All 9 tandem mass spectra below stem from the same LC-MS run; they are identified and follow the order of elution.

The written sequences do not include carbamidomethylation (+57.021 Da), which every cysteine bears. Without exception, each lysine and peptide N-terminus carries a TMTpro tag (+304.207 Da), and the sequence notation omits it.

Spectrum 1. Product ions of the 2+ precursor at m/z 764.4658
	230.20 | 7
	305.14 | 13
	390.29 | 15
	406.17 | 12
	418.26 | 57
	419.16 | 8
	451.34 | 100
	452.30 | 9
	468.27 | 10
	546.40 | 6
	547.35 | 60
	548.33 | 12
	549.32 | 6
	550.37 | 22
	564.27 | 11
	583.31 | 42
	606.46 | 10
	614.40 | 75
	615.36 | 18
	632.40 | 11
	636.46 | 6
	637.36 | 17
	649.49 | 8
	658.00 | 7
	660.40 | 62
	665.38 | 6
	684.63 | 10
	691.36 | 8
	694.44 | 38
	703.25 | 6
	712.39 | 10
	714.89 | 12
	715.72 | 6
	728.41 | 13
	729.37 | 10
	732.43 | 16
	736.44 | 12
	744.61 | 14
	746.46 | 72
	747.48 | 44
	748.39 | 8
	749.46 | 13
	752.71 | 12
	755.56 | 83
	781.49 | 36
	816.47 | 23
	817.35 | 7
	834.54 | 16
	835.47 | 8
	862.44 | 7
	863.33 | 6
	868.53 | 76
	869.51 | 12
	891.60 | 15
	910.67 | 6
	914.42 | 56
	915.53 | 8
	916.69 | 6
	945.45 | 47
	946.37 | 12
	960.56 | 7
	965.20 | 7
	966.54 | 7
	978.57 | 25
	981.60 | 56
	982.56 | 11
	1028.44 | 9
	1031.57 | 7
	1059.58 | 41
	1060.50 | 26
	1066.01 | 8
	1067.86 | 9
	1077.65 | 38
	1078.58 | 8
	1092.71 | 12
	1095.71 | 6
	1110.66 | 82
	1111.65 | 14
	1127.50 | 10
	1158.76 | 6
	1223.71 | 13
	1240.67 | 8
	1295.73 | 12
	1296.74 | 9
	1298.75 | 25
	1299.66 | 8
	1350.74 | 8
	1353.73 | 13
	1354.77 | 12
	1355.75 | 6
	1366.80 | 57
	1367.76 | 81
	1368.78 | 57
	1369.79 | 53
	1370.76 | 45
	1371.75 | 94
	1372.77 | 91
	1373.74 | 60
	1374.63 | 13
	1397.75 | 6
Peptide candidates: {"IELSSGSVK": "very high, 99%"}
What each peak is:
390.29 a1
418.26 b1
419.16 b1 13C
451.34 y1
452.30 y1 13C
547.35 b2
548.33 b2 13C
550.37 y2
632.40 a3
637.36 y3
660.40 b3
694.44 y4
755.56 precursor-18^2
781.49 y5
816.47 b5-18
817.35 b5-18 13C
834.54 b5
835.47 b5 13C
868.53 y6
869.51 y6 13C
891.60 b6
960.56 b7-18
978.57 b7
981.60 y7
982.56 y7 13C
1059.58 b8-18
1060.50 b8-18 13C
1077.65 b8
1078.58 b8 13C
1110.66 y8
1111.65 y8 13C

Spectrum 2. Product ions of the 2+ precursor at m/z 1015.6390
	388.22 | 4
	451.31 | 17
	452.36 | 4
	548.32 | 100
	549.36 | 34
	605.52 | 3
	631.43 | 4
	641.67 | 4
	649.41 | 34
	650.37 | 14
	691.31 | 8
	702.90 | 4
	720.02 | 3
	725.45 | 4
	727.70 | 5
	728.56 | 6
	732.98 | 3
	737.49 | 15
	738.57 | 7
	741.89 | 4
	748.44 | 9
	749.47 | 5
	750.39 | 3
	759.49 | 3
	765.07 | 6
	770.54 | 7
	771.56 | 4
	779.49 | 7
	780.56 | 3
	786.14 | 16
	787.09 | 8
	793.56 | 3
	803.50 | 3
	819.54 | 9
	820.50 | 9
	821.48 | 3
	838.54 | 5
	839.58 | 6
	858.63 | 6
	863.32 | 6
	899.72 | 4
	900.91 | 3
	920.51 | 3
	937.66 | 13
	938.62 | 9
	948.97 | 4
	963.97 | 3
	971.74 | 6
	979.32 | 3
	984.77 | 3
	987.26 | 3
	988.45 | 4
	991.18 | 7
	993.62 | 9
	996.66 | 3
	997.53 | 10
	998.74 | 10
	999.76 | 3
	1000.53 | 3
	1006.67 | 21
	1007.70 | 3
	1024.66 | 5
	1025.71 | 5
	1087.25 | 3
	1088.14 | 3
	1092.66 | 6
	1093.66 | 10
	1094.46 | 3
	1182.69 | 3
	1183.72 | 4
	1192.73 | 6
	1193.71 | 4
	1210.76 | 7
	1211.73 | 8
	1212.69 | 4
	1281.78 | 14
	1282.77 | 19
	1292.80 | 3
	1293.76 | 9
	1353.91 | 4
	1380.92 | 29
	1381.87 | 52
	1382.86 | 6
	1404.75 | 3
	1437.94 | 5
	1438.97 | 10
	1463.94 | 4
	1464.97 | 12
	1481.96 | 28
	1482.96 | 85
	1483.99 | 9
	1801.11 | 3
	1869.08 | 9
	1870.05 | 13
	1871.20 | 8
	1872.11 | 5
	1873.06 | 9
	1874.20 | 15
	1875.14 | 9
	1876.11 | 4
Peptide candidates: {"KTVSWAVTPK picked at isotope +1": "very high, 99%"}
What each peak is:
451.31 y1
452.36 y1 13C
548.32 y2
549.36 y2 13C
631.43 y3-18
649.41 y3
650.37 y3 13C
737.49 b1
738.57 b1 13C
748.44 y4
749.47 y4 13C
819.54 y5
838.54 b2
920.51 b3-17
937.66 b3
938.62 b3 13C
996.66 a4
1024.66 b4
1092.66 y7
1192.73 b5-18
1210.76 b5
1281.78 b6
1292.80 y9
1380.92 b7
1463.94 b8-18
1481.96 b8

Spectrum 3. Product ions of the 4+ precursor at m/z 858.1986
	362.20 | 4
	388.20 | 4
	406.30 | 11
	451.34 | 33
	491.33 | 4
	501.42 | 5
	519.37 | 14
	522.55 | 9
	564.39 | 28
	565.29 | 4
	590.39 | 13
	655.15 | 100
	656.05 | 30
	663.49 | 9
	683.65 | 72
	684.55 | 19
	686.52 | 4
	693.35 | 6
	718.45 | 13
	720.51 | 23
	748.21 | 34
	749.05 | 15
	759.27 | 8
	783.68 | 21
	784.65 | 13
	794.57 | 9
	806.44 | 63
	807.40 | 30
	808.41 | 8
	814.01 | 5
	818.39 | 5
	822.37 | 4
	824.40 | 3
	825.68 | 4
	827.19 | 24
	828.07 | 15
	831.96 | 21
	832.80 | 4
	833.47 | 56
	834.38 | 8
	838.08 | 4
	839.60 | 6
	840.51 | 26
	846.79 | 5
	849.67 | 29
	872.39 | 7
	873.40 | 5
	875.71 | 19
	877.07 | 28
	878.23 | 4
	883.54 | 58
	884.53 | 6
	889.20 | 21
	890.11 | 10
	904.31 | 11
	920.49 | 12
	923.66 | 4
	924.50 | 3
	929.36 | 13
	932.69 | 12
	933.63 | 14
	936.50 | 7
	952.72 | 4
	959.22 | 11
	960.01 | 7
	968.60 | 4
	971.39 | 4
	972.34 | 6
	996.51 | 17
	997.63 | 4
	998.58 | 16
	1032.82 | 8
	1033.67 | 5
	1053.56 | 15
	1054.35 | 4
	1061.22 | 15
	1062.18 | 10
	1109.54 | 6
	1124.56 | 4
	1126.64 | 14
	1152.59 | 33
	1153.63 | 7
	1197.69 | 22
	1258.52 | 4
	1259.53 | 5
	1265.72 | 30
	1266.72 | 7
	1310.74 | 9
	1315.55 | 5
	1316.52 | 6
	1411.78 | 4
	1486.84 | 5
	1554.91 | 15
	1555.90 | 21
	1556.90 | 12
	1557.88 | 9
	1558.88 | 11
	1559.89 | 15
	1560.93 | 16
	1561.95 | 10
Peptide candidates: {"GDSEIPSSGDEGEIVSAEGPPAPELKPR picked at isotope +1": "very high, 99%"}
What each peak is:
362.20 b1
522.55 y6^2
564.39 b3
565.29 b3 13C
655.15 y9^2
683.65 y10^2
686.52 y3-18
693.35 b4
748.21 y11^2
783.68 y12^2
806.44 b5
807.40 b5 13C
827.19 y13^2
839.60 b14^2
889.20 b15^2
932.69 b16^2
959.22 b17-18^2
1032.82 b18^2
1061.22 b19^2
1109.54 b20^2

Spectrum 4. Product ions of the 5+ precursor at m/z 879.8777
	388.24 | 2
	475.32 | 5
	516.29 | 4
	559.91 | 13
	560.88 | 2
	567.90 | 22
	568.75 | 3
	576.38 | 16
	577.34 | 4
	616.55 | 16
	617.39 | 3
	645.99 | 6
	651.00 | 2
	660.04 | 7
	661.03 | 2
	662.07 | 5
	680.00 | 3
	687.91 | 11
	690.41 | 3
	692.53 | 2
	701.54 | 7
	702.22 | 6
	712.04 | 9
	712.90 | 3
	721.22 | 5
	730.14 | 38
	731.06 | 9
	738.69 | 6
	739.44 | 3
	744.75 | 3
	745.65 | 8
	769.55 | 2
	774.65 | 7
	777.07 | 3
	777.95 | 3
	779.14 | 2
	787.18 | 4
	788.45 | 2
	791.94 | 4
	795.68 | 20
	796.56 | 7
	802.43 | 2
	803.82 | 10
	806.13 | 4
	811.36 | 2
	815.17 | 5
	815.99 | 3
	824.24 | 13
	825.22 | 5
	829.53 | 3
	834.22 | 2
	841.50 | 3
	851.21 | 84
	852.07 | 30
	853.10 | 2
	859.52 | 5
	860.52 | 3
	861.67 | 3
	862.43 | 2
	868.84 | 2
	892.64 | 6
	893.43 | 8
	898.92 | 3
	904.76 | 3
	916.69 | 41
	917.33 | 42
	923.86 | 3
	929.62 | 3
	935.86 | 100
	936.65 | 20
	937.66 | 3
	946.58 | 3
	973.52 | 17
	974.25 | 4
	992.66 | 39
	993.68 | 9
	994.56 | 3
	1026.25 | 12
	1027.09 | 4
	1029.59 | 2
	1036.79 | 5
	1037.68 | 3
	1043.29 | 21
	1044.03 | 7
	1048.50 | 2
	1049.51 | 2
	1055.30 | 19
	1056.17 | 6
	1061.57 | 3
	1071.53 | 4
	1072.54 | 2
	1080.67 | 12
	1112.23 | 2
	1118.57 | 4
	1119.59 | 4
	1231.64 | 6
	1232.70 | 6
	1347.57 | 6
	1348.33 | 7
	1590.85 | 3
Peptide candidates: {"GITPWSDGLSTGLGPELSSTKPPTDGSQRPQEGK picked at isotope +2": "very high, 99%"}
What each peak is:
475.32 b2
559.91 b8^2
576.38 b3
577.34 b3 13C
616.55 b9^2
795.68 b13^2
803.82 y17^3
824.24 b14^2
851.21 y13^2
859.52 b5
860.52 b5 13C
916.69 y20^3
935.86 y21^3
946.58 b6
973.52 y22^3
992.66 y23^3
1026.25 y24^3
1055.30 y25^3
1061.57 b7
1080.67 b19^2
1118.57 b8
1231.64 b9
1232.70 b9 13C

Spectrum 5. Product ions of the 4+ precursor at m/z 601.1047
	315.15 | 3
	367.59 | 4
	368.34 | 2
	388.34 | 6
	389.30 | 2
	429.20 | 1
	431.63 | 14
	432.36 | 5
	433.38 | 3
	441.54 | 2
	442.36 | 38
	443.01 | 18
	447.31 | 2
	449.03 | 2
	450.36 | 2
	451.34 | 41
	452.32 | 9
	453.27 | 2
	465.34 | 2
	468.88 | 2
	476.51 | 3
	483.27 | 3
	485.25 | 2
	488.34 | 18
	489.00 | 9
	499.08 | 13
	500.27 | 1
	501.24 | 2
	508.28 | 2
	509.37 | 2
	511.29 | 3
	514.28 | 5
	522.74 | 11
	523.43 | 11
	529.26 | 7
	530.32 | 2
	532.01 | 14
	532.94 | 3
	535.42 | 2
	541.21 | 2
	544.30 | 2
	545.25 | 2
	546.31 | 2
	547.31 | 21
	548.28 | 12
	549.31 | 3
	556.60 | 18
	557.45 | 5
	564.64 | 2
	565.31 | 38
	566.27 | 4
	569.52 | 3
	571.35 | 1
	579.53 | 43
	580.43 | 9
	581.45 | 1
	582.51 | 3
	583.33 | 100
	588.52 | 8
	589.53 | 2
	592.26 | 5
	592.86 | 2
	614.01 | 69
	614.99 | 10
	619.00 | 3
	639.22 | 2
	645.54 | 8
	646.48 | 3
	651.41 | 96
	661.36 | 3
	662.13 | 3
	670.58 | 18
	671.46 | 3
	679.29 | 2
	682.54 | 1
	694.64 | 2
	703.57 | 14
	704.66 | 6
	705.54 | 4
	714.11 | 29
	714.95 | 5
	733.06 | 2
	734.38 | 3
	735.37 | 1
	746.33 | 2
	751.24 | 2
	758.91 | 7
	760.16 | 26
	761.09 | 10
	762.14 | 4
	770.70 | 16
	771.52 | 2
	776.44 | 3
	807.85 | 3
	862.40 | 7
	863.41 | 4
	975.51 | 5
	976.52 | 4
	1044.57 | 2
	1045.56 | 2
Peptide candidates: {"N(+0.98)QWQLSLDDLKK": "high, 85%", "NQ(+0.98)WQLSLDDLKK": "very low, 10%"}
The fragments leave the site open.
What each peak is (top candidate):
442.36 y2^2
451.34 y1
452.32 y1 13C
488.34 b5^2
499.08 y3^2
522.74 b6-18^2
532.01 b6^2
579.53 b7-18^2
588.52 b7^2
614.01 y5^2
670.58 y6^2
703.57 b9^2
714.11 y7^2
734.38 b3
735.37 b3 13C
760.16 b10^2
770.70 y8^2
862.40 b4
863.41 b4 13C
975.51 b5
976.52 b5 13C

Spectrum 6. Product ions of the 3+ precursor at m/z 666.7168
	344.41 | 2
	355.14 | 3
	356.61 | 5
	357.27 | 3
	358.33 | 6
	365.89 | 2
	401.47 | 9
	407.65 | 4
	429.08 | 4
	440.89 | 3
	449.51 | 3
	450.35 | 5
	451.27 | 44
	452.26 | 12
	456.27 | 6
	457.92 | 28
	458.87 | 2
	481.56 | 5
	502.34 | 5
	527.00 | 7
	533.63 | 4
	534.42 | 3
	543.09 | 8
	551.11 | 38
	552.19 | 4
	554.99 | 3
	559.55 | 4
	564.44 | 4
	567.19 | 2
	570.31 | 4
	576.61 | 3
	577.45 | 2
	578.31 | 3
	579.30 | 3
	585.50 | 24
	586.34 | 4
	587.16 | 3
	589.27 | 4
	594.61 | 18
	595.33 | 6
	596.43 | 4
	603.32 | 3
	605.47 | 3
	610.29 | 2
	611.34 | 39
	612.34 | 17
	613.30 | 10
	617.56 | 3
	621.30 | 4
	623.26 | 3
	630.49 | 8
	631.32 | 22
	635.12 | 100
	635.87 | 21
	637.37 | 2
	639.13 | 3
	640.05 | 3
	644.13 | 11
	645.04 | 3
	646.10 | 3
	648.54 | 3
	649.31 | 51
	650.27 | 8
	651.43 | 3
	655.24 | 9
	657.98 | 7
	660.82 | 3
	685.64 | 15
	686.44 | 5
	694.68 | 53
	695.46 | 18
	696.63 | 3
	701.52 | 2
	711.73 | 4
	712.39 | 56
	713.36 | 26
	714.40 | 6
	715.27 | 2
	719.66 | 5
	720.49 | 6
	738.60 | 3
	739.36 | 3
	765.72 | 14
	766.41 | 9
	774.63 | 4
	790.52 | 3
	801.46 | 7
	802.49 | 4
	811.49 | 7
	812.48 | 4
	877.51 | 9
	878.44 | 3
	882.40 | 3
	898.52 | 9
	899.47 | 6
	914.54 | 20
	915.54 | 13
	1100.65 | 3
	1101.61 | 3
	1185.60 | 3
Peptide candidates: {"PSLQAIWSVTCK": "very high, 99%"}
What each peak is:
401.47 b5^2
451.27 y1
452.26 y1 13C
457.92 b6^2
543.09 y6^2
551.11 b7^2
585.50 b8-18^2
594.61 b8^2
611.34 y2
612.34 y2 13C
635.12 y8^2
644.13 b9^2
685.64 b10-18^2
694.68 b10^2
712.39 y3
801.46 b5
802.49 b5 13C
811.49 y4
898.52 y5
899.47 y5 13C
914.54 b6
915.54 b6 13C
1100.65 b7

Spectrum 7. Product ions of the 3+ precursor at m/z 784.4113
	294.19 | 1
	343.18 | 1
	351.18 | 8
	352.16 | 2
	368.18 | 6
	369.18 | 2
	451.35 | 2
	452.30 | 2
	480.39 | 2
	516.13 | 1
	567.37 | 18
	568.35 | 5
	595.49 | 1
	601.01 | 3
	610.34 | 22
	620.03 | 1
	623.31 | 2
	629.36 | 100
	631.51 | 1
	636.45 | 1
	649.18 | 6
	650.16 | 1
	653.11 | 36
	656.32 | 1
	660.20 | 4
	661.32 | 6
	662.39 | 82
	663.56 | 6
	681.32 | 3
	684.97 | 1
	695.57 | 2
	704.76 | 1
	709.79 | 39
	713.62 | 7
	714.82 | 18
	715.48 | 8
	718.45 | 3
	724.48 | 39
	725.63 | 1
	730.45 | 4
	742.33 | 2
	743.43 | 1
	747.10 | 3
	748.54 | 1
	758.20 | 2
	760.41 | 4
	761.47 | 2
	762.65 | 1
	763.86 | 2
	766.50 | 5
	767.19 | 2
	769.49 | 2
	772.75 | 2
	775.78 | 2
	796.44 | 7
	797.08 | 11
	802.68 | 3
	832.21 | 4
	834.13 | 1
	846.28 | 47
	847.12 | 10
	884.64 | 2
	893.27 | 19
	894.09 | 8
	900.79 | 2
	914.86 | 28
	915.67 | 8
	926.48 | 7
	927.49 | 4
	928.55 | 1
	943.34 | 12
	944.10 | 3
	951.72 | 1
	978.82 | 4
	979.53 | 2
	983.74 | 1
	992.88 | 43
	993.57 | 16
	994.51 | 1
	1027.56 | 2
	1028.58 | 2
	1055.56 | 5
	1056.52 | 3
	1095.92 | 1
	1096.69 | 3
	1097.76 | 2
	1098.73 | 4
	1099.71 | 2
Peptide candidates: {"FDFPDELRPAVVHGVWY": "very high, 99%"}
What each peak is:
368.18 y2
369.18 y2 13C
567.37 b2
568.35 b2 13C
610.34 b13^3
629.36 b14^3
649.18 y11^2
661.32 y5
662.39 b15^3
713.62 y12^2
724.48 b16^3
747.10 b10^2
760.41 y6
761.47 y6 13C
796.44 b11^2
846.28 b12^2
893.27 y15^2
914.86 b13^2
926.48 b5
927.49 b5 13C
943.34 b14^2
992.88 b15^2
1027.56 y9
1028.58 y9 13C
1055.56 b6
1056.52 b6 13C

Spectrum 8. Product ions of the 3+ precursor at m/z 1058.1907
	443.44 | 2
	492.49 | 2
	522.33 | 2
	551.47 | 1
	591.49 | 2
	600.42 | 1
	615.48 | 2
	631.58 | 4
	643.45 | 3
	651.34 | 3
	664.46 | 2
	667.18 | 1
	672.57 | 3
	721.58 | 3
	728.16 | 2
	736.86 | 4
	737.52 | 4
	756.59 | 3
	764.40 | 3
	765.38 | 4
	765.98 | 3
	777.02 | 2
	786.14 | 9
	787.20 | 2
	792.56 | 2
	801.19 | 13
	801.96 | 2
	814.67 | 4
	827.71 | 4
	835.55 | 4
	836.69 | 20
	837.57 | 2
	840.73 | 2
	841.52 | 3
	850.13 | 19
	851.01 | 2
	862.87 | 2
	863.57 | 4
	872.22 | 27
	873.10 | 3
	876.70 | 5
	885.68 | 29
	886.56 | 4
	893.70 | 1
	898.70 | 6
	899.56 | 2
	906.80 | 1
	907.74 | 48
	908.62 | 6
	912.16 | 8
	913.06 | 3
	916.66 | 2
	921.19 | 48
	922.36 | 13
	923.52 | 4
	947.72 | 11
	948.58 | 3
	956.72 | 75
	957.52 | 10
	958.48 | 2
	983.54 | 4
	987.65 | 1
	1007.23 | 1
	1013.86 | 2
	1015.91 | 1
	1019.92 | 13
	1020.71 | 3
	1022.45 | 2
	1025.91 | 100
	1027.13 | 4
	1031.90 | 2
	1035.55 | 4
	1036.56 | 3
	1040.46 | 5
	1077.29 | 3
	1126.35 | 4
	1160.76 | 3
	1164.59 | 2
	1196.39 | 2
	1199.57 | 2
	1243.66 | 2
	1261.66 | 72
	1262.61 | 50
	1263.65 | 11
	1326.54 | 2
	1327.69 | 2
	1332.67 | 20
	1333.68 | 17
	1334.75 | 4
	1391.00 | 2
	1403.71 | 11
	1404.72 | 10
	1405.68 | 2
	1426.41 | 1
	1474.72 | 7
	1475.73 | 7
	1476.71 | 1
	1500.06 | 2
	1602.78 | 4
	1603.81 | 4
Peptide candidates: {"RLS(+79.97)LESEGANEGAAAAPELSALEEAFR": "high, 85%", "RLSLES(+79.97)EGANEGAAAAPELSALEEAFR": "very low, 10%"}
The fragments leave the site open.
What each peak is (top candidate):
522.33 y4
643.45 b3-98
651.34 y5
664.46 b9^2
672.57 b10-98^2
736.86 b11-98^2
756.59 b4-98
764.40 y6
765.38 b12-98^2
786.14 b11^2
801.19 b13-98^2
835.55 y7
836.69 b14-98^2
850.13 b13^2
872.22 b15-98^2
885.68 b14^2
907.74 b16-98^2
921.19 b15^2
947.72 b16-18^2
956.72 b16^2
983.54 b5
1025.91 precursor-98^3
1035.55 y9
1036.56 y9 13C
1077.29 b19-98^2
1261.66 y11
1262.61 y11 13C
1332.67 y12
1333.68 y12 13C
1403.71 y13
1404.72 y13 13C
1474.72 y14
1475.73 y14 13C
1602.78 y16
1603.81 y16 13C

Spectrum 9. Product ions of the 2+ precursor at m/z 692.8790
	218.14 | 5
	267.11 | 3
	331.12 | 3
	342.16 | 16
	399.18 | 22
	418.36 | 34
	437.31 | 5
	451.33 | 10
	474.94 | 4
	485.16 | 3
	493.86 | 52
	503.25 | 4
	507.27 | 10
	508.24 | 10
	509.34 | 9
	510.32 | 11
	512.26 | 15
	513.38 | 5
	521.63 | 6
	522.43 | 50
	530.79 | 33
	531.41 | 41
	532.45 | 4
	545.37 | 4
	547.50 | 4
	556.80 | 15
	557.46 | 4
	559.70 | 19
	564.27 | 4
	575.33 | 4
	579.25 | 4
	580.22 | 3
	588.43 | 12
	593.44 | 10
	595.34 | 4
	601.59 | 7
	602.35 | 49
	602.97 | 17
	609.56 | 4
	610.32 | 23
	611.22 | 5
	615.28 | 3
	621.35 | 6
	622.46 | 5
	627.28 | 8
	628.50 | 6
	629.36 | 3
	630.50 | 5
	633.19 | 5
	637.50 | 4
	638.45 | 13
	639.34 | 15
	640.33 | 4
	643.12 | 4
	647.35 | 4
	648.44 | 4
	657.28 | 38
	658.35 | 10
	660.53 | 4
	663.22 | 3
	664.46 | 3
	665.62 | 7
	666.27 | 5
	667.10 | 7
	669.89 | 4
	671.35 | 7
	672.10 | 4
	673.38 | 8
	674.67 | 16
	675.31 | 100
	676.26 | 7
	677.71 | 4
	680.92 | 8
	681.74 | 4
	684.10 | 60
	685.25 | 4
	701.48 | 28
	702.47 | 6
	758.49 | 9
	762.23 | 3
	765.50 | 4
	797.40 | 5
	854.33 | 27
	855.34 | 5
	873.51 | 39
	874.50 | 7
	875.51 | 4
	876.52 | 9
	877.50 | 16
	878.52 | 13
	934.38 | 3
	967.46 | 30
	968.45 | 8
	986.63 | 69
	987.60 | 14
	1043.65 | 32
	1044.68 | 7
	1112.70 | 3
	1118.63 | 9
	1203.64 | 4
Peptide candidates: {"ILGLGDLGCY": "very high, 99%"}
What each peak is:
342.16 y2
399.18 y3
418.36 b1
512.26 y4
531.41 b2
532.45 b2 13C
588.43 b3
627.28 y5
666.27 y6-18
684.10 precursor-18^2
701.48 b4
702.47 b4 13C
758.49 b5
797.40 y7
854.33 y8
855.34 y8 13C
873.51 b6
874.50 b6 13C
967.46 y9
968.45 y9 13C
986.63 b7
987.60 b7 13C
1043.65 b8
1044.68 b8 13C
1203.64 b9

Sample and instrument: The biological source of the sample is Rattus norvegicus. Proteome and phosphoproteome of rat supraoptic nucleus (neuronal cell bodies) and neurointermediate lobe (axonal terminals) were compared between control rats and rats water-deprived for 48 hours. Samples were TMTpro 16-plex labelled, pooled and fractionated by high pH reversed-phase chromatography before LC-MS/MS. Experimental condition: strain: Sprague Dawley; material: supraoptic nucleus (neuronal cell bodies); group: treatments mixed within TMT plex: control and 48 h water deprivation; fraction: 13. The proteins had been digested by trypsin. Acquisition: CID on Orbitrap Fusion Lumos. The fragment scans are low resolution (about ±0.5 m/z).